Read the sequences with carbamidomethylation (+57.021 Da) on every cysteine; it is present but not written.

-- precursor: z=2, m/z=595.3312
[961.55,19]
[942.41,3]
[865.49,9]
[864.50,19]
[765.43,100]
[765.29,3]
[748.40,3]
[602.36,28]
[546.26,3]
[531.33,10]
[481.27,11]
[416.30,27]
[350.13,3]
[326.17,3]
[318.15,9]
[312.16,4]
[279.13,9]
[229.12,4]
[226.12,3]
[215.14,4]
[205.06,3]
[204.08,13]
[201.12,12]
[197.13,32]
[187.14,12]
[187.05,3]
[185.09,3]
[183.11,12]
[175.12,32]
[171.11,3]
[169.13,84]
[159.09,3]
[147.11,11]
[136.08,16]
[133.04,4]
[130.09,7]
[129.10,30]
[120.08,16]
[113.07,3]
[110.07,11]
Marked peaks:
| m/z | ion |
|---|---|
| 175.12 | y1 +R |
| 416.30 | y3 +LK |
| 531.33 | y4 +D |
| 602.36 | y5 +A |
| 765.43 | y6 +Y |
| 864.50 | y7 +V |
| 961.55 | y8 +P |
| 481.27 | y8^2+ |
| 229.12 | b2 +LD |
| 326.17 | b3 +P |
| 748.40 | y6-NH3 |
| 201.12 | a2 |
| 169.13 | internal-PV-CO |
| 197.13 | internal-PV |
| 312.16 | internal-DPV |
| 350.13 | internal-YAD |
| 546.26 | internal-PVYAD |
| 136.08 | imm. Y |
Proposed sequence: LDPVYADLKR
Estimated confidence: confident
Modified residues: none
Elemental formula: C54H88N14O16
Theoretical neutral mass: 1188.6503 Da
Error: -2.0 ppm
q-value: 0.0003
Measured neutral mass: 1188.648 Da

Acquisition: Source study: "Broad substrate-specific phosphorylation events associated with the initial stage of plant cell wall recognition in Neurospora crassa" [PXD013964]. The sample was obtained from Neurospora crassa. Conditions of this sample: strain: FGSC 2489; genotype: wild type; medium: Vogel's salts, pre-grown on 2% sucrose; treatment: D-galacturonic acid + L-rhamnose; dose: 1 mM each; time: 2 minute. Peptides were generated by digestion with trypsin. Spectra were acquired on Q Exactive.